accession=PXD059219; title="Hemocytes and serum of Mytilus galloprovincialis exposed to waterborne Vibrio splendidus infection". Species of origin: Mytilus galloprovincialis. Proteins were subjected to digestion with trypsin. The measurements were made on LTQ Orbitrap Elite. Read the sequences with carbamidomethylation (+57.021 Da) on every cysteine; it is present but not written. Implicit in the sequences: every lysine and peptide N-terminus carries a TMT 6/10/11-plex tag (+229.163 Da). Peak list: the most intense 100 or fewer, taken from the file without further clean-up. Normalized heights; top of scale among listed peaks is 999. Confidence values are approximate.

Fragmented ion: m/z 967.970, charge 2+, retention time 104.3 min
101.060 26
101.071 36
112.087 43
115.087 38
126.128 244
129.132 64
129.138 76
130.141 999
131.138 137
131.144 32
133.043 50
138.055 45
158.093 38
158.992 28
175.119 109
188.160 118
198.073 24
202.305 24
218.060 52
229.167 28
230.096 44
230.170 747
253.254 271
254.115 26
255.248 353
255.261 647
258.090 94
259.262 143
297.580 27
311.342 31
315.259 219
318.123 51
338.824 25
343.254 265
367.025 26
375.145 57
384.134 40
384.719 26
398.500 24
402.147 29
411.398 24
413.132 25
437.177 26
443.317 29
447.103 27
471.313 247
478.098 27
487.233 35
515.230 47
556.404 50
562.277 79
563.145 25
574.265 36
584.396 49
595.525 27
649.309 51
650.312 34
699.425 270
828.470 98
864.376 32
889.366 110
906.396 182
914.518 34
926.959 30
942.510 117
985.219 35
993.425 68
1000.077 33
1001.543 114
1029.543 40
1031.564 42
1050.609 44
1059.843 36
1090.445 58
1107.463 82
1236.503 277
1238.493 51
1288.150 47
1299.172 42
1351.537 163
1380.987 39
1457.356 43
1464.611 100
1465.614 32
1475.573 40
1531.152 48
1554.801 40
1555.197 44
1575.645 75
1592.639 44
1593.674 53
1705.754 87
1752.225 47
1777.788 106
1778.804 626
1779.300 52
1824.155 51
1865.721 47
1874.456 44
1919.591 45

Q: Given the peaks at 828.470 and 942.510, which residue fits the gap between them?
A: The residue mass of asparagine (N) is 114.043, which matches the gap of 114.040.

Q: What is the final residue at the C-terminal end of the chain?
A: That is arginine (R).

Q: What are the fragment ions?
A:
- 175.12: y1 +R
- 562.28: y5
- 649.31: y6 +S
- 906.40: y8 +PC
- 993.43: y9 +S
- 1107.46: y10 +N
- 1236.50: y11 +E
- 1351.54: y12 +D
- 1464.61: y13 +L
- 343.25: b1 +L
- 471.31: b2 +Q
- 584.40: b3 +L
- 699.43: b4 +D
- 828.47: b5 +E
- 942.51: b6 +N
- 1029.54: b7 +S
- 158.09: y1-NH3
- 318.12: y2-NH3
- 375.15: y3-NH3
- 889.37: y8-NH3
- 1090.45: y10-NH3
- 1575.65: y14-NH3
- 315.26: a1
- 443.32: a2
- 556.40: a3
- 914.52: a6
- 1001.54: a7
- 402.15: internal PCSG
- 515.23: internal PCSGL
- 101.07: immonium Q
- 112.09: immonium R-NH3
- 133.04: immonium C(cam)
- 230.17: tag ion
- 126.13: reporter ion
- 129.13: reporter ion
- 129.14: reporter ion
- 130.14: reporter ion
- 131.14: reporter ion
- 131.14: reporter ion
- 650.31: y6 isotope
- 1465.61: y13 isotope

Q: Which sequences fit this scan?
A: LQLDENSPCSGLGCR
Certainty: 0.99
Also possible: nothing close

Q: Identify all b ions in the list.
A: b1, b2, b3, b4, b5, b6 and b7.